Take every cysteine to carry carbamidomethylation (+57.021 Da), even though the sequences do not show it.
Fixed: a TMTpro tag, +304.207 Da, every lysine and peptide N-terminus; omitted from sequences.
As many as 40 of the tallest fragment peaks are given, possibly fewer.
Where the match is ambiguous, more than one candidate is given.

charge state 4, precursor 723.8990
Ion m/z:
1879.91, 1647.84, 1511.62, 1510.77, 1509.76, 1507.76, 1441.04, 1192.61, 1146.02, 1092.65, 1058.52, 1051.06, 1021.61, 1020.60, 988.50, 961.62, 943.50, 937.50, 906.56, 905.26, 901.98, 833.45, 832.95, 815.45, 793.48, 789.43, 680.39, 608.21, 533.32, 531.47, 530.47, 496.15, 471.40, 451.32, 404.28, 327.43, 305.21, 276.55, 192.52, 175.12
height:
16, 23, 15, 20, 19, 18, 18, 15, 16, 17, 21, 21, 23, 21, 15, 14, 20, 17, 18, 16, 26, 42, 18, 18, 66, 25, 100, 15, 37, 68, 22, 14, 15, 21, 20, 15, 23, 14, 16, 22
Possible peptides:
  VEFLLNAHSSKDEVQNAVQR - 0.99
PTMs: only the fixed ones | Molecular formula: C114[13C]14H208N32[15N]4O39 | Monoisotopic mass: 2891.5750 Da | Precursor mass error: -2.8 ppm | Bond coverage: 11 of 19 | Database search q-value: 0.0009 | Taxon: Homo sapiens | Precursor neutral mass: 2891.567 Da
Fragment ions:
175.12  y1
943.50  y8
1058.52  y9
789.43  y11++
832.95  y12++
404.28  b1
533.32  b2
680.39  b3
793.48  b4
906.56  b5
1020.60  b6
305.21  tag ion
1021.61  b6 13C

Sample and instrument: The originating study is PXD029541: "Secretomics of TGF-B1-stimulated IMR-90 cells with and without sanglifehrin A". The sample originates from Homo sapiens. The study asks whether the natural product sanglifehrin A, which targets the collagen chaperone cyclophilin B, reduces collagen secretion by activated myofibroblasts. The secreted proteins of TGF-beta1-stimulated IMR-90 lung fibroblasts, with and without sanglifehrin A, were profiled by TMT-labelled quantitative proteomics. Each run holds a fraction of one multiplexed pool. Experimental condition: strain: IMR-90; material: lung fibroblast culture supernatant (secretome); method: TMT multiplexed, Orbitrap Fusion Lumos; extract: tryptic peptides. Enzyme used for proteolysis: trypsin.